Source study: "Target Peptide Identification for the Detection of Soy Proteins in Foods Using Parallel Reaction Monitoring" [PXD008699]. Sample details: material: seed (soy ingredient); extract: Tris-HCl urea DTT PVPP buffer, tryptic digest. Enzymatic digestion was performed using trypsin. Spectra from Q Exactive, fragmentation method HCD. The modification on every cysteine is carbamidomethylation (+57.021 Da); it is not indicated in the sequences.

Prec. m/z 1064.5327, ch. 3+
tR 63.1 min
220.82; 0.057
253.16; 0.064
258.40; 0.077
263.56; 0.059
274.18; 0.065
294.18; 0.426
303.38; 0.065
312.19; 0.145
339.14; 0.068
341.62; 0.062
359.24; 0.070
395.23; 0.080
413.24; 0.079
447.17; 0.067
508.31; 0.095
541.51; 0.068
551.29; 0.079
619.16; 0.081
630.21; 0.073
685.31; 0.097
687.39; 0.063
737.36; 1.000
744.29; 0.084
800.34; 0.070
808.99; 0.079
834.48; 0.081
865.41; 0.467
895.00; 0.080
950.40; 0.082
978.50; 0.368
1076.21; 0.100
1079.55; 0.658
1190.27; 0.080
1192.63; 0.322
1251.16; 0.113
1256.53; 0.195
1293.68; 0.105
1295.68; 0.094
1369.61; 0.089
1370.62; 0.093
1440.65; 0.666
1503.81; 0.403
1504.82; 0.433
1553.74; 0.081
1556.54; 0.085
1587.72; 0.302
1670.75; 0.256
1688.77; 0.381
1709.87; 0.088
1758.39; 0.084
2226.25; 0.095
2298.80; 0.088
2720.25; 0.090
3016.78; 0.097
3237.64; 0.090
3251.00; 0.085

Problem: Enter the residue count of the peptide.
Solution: Length: 27 residues.

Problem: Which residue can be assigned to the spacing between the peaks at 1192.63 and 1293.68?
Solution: That is a gap of 101.05, so it matches threonine (T) (residue mass 101.05).

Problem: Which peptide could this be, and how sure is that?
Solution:
1. (-17.03)-QFQNQDIFHDLAFTPLTITLQGEYNVR (99%)

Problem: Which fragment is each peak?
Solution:
294.18,internal TPL-H2O
312.19,internal TPL
413.24,internal TPLT
551.29,y4
685.31,b11++
737.36,y6
744.29,b6
865.41,y7
978.50,y8
1079.55,y9
1192.63,y10
1256.53,b10
1293.68,y11
1369.61,b11
1370.62,b11 iso1
1440.65,b12
1503.81,y13
1504.82,y13 iso1
1587.72,b13
1670.75,b14-H2O
1688.77,b14